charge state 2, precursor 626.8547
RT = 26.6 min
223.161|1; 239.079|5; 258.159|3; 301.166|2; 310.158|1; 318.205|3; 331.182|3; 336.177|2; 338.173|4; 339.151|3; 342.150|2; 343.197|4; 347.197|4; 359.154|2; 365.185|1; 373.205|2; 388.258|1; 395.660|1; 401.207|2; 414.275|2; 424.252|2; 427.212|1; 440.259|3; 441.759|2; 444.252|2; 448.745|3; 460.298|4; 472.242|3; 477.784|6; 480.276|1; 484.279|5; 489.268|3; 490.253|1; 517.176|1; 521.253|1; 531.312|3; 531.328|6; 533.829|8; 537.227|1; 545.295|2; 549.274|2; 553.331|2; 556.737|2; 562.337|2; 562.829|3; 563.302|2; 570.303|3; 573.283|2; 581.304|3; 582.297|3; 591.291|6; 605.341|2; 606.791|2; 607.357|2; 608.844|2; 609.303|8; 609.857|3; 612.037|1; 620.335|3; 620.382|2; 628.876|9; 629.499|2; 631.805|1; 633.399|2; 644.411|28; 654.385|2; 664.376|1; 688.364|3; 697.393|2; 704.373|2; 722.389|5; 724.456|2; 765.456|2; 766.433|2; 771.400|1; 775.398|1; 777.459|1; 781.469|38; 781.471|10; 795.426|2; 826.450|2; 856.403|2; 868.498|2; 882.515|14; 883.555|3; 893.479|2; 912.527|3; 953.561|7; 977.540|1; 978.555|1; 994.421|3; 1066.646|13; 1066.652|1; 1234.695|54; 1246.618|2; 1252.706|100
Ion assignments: 1252.706 [prec]; 781.469 [y7]; 644.411 [y6]; 882.515 [y8]; 1066.646 [y10]; 533.829 [y10++]; 609.303 [b6]; 953.561 [y9]; 531.328 [y5]; 591.291 [b6-H2O]; 722.389 [b7]; 347.197 [y3]; 343.197 [int. GLAT]; 489.268 [b10++]; 258.159 [y2-H2O]; 472.242 [b5]; 581.304 [a6]; 562.337 [y11++]; 553.331 [y11-H2O++]; 441.759 [y8++]; 704.373 [b7-H2O]; 775.398 [b8-H2O]; 977.540 [b10]; 480.276 [b10-H2O++]
Sequence: EGLATHIAIATR (prob. 99%)
Modified residues: none
Formula: C54H93N17O17
Intensity explained: 54%
Bond coverage: 9 of 11
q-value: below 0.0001
From protein: prephenate dehydrogenase (tyrC, Q57AR6)
Position in protein: 28-39
Species: Brucella abortus
Observed mass: 1251.695 Da
Order not shown by the fragments: A8-I9, T11-R12

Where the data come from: The sample analysed here came from Brucella abortus. Cells lysed with DDM buffer and sonicated; avidin blocking; MpcA-StrepTag affinity purification on MagStrep XT beads; FASP tryptic digestion; LC-MS/MS on a timsTOF Pro. Recorded for this sample: material: cell lysate; extract: Strep-tag affinity pull-down of MpcA (MagStrep XT beads). Enzyme: trypsin. Which instrument? timsTOF Pro.